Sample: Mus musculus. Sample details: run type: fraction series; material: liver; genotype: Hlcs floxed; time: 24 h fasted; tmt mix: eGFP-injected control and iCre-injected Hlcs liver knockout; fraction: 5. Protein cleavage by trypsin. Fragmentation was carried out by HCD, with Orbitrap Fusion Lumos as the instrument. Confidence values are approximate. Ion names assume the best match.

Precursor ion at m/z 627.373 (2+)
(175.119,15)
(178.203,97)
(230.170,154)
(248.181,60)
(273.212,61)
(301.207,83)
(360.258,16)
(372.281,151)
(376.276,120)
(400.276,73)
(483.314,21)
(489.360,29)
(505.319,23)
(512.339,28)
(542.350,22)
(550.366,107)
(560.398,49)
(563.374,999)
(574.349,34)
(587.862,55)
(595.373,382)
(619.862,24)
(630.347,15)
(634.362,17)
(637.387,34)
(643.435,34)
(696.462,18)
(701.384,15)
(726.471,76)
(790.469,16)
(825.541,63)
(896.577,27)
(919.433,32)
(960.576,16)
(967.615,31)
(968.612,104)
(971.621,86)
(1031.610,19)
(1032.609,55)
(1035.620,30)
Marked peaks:
m/z 376.28: y1+
m/z 489.36: y2+
m/z 560.40: y3+
m/z 301.21: b1+
m/z 400.28: b2+
m/z 643.44: y4-CH4SO+
m/z 790.47: y5-CH4SO+
m/z 483.31: b3-CH4SO+
m/z 630.35: b4-CH4SO+
m/z 701.38: b5-CH4SO+
m/z 273.21: a1+
m/z 372.28: a2+
m/z 595.37: parent-CH4SO++
m/z 230.17: tag ion
Proposed peptide: (+229.16)-AVM(+15.99)M(+15.99)AIK(+229.16) (very high)
Calculated mass: 1252.7289 Da
Explained intensity: 37%
Bond coverage: 5 of 6
From protein: Isoleucine--tRNA ligase, cytoplasmic (Iars1, Q8BU30)
Residues: 911-917
Taxon: Mus musculus